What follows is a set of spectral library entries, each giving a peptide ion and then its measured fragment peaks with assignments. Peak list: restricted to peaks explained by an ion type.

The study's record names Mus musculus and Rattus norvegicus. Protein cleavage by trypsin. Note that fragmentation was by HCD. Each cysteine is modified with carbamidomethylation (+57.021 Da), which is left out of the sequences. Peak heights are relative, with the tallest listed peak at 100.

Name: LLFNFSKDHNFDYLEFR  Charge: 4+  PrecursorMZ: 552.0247
110.071 = 7% immonium H
120.081 = 100% immonium F
136.075 = 21% immonium Y
158.092 = 4% y1-NH3
175.119 = 16% y1
199.180 = 40% a2
227.175 = 9% b2
233.164 = 15% LF-CO internal
234.124 = 9% FN-CO internal
261.159 = 5% LF internal
262.118 = 19% FN internal
322.186 = 21% y2
433.222 = 3% y3-H2O
451.229 = 19% y3
564.307 = 15% y4
727.376 = 15% y5
742.350 = 5% y11++
785.870 = 8% y12++
842.401 = 13% y6
850.887 = 3% y13-NH3++
859.397 = 7% y13++
859.901 = 11% y13++ 13C
907.908 = 4% y14-NH3++
908.412 = 7% y14-NH3++ 13C
916.422 = 7% y14++
916.921 = 9% y14++ 13C
989.473 = 7% y7
990.465 = 8% y7 13C
991.453 = 4% y7 13C2
1103.514 = 6% y8
1240.555 = 5% y9
Assignment confidence: 99%

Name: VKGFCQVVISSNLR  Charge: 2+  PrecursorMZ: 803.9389
112.087 = 12% immonium R-NH3
120.081 = 15% immonium F
158.092 = 9% y1-NH3
175.119 = 100% y1
228.170 = 14% b2
489.270 = 8% y4
576.303 = 26% y5
689.389 = 24% y6
754.407 = 20% y13++
754.906 = 21% y13++ 13C
788.461 = 31% y7
794.914 = 36% parent-H2O++
795.415 = 39% parent-NH3++
819.425 = 9% b7
820.418 = 7% b7 13C
887.525 = 25% y8
1015.591 = 20% y9
1175.623 = 32% y10
1322.684 = 7% y11
1379.711 = 44% y12
1432.728 = 40% b13
Assignment confidence: 99%

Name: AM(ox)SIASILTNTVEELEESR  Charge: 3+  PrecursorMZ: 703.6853
102.055 = 10% immonium E
155.081 = 6% b2-CH4SO
173.128 = 16% SI-CO internal
175.118 = 15% y1
187.142 = 5% LT-CO internal
198.087 = 7% TN-H2O internal
201.122 = 17% SI internal
215.137 = 8% LT internal
216.097 = 9% TN internal
219.080 = 31% b2
254.148 = 6% SIA-H2O internal
259.092 = 6% EE internal
262.151 = 16% y2
272.158 = 9% SIA internal
288.101 = 12% b3-H2O
299.137 = 7% TNT-H2O internal
306.110 = 14% b3
317.144 = 5% TNT internal
373.190 = 6% y3-H2O
391.194 = 21% y3
401.184 = 16% b4-H2O
419.193 = 7% b4
520.235 = 28% y4
626.344 = 5% b7-CH4SO
633.320 = 29% y5
672.335 = 18% b7-H2O
690.339 = 8% b7
762.362 = 29% y6
873.386 = 11% y7-H2O
891.404 = 100% y7
990.466 = 36% y8
1073.522 = 7% y9-H2O
1091.516 = 13% y9
1205.571 = 11% y10
1289.595 = 11% y11-NH3
1402.643 = 6% y12-NH3
Assignment confidence: 99%

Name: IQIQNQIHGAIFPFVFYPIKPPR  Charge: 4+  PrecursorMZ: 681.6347
101.071 = 7% immonium Q
110.071 = 17% immonium H
120.081 = 55% immonium F
136.076 = 100% immonium Y
175.119 = 26% y1
214.153 = 8% a2
217.133 = 10% FP-CO internal
225.123 = 15% b2-NH3
242.150 = 54% b2
245.128 = 14% FP internal
344.197 = 13% PFV internal
354.231 = 29% y6++
369.224 = 21% y3
435.762 = 11% y7++
497.319 = 10% y4
610.404 = 7% y5
707.455 = 88% y6
828.128 = 7% y21+++
870.518 = 21% y7
975.540 = 9% b8
1017.588 = 27% y8
1360.787 = 10% y11
Assignment confidence: 99%